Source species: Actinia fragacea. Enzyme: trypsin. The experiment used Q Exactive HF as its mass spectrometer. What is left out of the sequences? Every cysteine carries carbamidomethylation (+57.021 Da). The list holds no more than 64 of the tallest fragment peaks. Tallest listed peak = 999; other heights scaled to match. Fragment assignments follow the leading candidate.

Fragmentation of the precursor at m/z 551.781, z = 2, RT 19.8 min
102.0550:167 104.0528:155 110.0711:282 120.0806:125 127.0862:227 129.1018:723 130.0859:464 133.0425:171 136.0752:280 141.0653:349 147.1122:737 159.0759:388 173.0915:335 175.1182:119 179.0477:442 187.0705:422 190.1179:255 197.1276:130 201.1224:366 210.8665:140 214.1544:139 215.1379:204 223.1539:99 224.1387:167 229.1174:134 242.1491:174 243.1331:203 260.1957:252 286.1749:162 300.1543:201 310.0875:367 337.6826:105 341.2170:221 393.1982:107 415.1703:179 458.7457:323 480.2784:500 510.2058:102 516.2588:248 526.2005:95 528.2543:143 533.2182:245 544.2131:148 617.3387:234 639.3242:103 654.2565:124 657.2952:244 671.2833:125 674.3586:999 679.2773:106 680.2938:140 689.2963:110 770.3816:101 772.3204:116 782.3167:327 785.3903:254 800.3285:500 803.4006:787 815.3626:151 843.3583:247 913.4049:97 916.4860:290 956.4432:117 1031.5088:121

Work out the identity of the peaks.
y1 +K at 147.1122, y2 +L at 260.1957, y4 +GY at 480.2784, y5 +H at 617.3387, y6 +G at 674.3586, y6^2+ at 337.6826, y7 +E at 803.4006, y8 +L at 916.4860, y8^2+ at 458.7457, y9 +D at 1031.5088, y9^2+ at 516.2588, b2 +AD at 187.0705, b3 +L at 300.1543, b7 at 680.2938, b8 +Y at 843.3583, b9 +L at 956.4432, y1-H2O at 129.1018, y1-NH3 at 130.0859, y7-H2O at 785.3903, y7-H2O^2+ at 393.1982, a2 at 159.0759, a8 at 815.3626, internal DL-CO at 201.1224, internal LE-CO at 215.1379, internal DL at 229.1174, internal LE at 243.1331, internal GHGY at 415.1703, Imm-E at 102.0550, Imm-H at 110.0711, Imm-Y at 136.0752

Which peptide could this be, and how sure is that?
{"ADLEGHGYLK": "almost certain, 99%"}

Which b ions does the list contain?
b2, b3, b7, b8 and b9.

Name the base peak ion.
The identity of the m/z 674.3586 peak is y6: the last 6 residues (GHGYLK), charge 1+.

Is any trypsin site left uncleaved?
Zero missed sites.

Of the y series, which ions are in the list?
y1, y2, y4, y5, y6, y7, y8 and y9.